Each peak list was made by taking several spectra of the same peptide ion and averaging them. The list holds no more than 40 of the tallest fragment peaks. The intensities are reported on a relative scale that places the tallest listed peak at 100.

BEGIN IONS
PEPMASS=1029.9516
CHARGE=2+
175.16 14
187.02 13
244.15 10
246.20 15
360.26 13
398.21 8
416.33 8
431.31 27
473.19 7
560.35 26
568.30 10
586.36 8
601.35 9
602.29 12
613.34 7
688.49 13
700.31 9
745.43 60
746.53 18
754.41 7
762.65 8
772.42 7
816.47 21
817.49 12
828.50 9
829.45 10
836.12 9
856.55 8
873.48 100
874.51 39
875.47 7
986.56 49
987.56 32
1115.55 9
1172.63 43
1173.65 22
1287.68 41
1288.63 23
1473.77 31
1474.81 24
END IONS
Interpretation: GLDGGGEGEDGELGAGQEANAR
Reliability: very strong, 99%
Elemental formula: C80H127N27O37
Calculated monoisotopic mass: 2057.8886 Da
Matched intensity: 84%
Cleavages seen: 14 of 21
Order not fixed by the main ion series: G1-E7, G8-E9
Peaks accounted for: y1 +R 175.16, y2 +A 246.20, y3 +N 360.26, y4 +A 431.31, y5 +E 560.35, y6 +Q 688.49, y7 +G 745.43, y8 +A 816.47, y9 +G 873.48, y10 +L 986.56, y11 +E 1115.55, y12 +G 1172.63, y13 +D 1287.68, y15 +GE 1473.77, b7 586.36, b9 +GE 772.42, y9-NH3 856.55, b7-H2O 568.30, b9-H2O 754.41, y7 isotope 746.53, y8 isotope 817.49, y9 isotope 874.51, y10 isotope 987.56, y12 isotope 1173.65, y13 isotope 1288.63, y15 isotope 1474.81

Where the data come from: The sample under study is from Zea mays. Ions fragmented via HCD. Fragment tolerance: 0.5 m/z.